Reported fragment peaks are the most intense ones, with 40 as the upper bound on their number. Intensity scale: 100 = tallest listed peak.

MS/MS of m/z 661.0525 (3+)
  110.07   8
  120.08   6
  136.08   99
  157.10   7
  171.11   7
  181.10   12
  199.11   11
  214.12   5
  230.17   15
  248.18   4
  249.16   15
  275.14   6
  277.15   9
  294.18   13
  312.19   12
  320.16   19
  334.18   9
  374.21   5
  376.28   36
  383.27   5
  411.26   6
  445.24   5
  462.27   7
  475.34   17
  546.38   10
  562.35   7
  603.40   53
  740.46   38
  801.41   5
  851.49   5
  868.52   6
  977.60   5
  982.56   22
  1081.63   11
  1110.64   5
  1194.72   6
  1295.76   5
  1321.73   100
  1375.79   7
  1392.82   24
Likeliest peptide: GVYLGVPTLVNQHGAVK(tmt)
Reliability: secure, 99%
Elemental formula: C88[13C]4H150N23[15N]O24
Precursor error: -0.1 ppm
Share of listed intensity explained: 75%
Bonds covered: 13 of 16
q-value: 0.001
Source protein: L-lactate dehydrogenase 2 (ldh2, P65258)
Residues: 269-285
Observed mass: 1980.136 Da
Fragment assignments:
y1 +K(tmt): 376.28
y2 +V: 475.34
y3 +A: 546.38
y4 +G: 603.40
y5 +H: 740.46
y6 +Q: 868.52
y7 +N: 982.56
y8 +V: 1081.63
y9 +L: 1194.72
y10 +T: 1295.76
y11 +P: 1392.82
b2 +GV: 157.10
b3 +Y: 320.16
y6-NH3: 851.49
y11-NH3: 1375.79
LG internal: 171.11
PT-H2O internal: 181.10
PT internal: 199.11
VN internal: 214.12
YL-CO internal: 249.16
YL internal: 277.15
PTL-H2O internal: 294.18
PTL internal: 312.19
YLG internal: 334.18
VPTL internal: 411.26
imm H: 110.07
imm Y: 136.08
cleaved tag: 230.17

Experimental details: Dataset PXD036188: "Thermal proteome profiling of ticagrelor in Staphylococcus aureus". Sampled organism(s): Staphylococcus aureus. For digestion, trypsin was used. The experiment used Q Exactive as its mass spectrometer.